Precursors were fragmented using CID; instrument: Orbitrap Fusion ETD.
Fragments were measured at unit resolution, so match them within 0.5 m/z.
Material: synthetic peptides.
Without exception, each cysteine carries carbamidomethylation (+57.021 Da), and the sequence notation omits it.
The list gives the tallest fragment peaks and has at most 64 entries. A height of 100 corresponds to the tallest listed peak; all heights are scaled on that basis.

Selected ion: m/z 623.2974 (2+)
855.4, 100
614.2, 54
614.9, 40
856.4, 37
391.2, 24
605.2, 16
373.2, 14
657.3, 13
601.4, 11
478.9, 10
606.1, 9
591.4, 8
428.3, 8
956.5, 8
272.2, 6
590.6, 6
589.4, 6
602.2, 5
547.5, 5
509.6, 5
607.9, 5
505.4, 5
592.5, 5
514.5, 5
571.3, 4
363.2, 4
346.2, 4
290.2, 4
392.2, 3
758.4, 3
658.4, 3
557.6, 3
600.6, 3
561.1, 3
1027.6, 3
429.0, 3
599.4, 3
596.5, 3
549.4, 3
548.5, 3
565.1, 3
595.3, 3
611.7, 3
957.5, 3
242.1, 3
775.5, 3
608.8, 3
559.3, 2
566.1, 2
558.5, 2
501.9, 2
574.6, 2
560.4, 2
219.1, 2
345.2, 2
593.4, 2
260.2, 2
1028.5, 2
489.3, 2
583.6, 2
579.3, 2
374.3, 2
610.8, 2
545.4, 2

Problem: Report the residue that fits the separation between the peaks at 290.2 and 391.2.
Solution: That is a gap of 101.0, so it matches threonine (T) (residue mass 101.0).

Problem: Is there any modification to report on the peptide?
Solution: No reportable modification.

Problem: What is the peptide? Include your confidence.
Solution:
- MSATPTPAGEGAR (0.99)

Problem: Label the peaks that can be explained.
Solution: 489.3 = y5 | 657.3 = y7 | 758.4 = y8 | 855.4 = y9 | 428.3 = y9^2 | 956.5 = y10 | 478.9 = y10^2 | 1027.6 = y11 | 219.1 = b2 | 290.2 = b3 | 391.2 = b4 | 589.4 = b6 | 272.2 = b3-H2O | 373.2 = b4-H2O | 571.3 = b6-H2O | 363.2 = a4 | 614.2 = parent-H2O^2 | 374.3 = b4-H2O iso1 | 392.2 = b4 iso1 | 856.4 = y9 iso1 | 957.5 = y10 iso1 | 1028.5 = y11 iso1

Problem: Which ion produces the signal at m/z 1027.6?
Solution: m/z 1027.6 is labelled y11, which refers to the last 11 residues (ATPTPAGEGAR), charge 1+.